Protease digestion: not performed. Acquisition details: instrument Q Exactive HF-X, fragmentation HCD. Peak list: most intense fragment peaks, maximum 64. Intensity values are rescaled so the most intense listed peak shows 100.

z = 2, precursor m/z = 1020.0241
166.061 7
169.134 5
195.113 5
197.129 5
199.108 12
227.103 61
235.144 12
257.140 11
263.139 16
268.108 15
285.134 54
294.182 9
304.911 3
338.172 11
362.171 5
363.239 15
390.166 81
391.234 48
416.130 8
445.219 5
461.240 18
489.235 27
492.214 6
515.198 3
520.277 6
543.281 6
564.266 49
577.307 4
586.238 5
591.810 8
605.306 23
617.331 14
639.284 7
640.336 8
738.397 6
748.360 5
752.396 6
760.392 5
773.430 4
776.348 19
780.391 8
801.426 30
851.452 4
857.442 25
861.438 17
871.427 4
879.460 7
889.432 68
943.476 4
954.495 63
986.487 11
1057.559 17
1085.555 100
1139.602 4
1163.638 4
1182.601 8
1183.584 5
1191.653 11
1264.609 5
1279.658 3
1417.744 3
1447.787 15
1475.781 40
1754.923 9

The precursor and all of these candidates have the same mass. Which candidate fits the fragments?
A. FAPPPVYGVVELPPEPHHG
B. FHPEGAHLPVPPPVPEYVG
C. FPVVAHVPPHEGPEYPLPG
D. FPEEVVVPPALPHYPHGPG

It is B, FHPEGAHLPVPPPVPEYVG. The b and y ions that match come to 0 for A, 20 for B, 0 for C and 0 for D.

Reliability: secure
Fragment assignments:
m/z 169.134: PV-CO internal
m/z 195.113: PP internal
m/z 197.129: PV internal
m/z 199.108: PE-CO internal
m/z 227.103: PE internal
m/z 235.144: YV-CO internal
m/z 257.140: a2
m/z 263.139: YV internal
m/z 285.134: b2
m/z 294.182: PVP internal
m/z 338.172: y3
m/z 390.166: PEY internal
m/z 391.234: PVPP internal
m/z 489.235: VPEY internal
m/z 520.277: PPVPE internal
m/z 543.281: b10++
m/z 564.266: y5
m/z 591.810: b11++
m/z 605.306: PEGAHL internal
m/z 617.331: PPPVPE internal
m/z 639.284: b6
m/z 640.336: b12++
m/z 738.397: b14++
m/z 760.392: y7
m/z 776.348: b7
m/z 851.452: b16++
m/z 857.442: y8
m/z 861.438: a8
m/z 871.427: b8-H2O
m/z 889.432: b8
m/z 954.495: y9
m/z 986.487: b9
m/z 1057.559: a10
m/z 1085.555: b10
m/z 1182.601: b11
m/z 1279.658: b12
m/z 1447.787: a14
m/z 1475.781: b14
m/z 1754.923: y17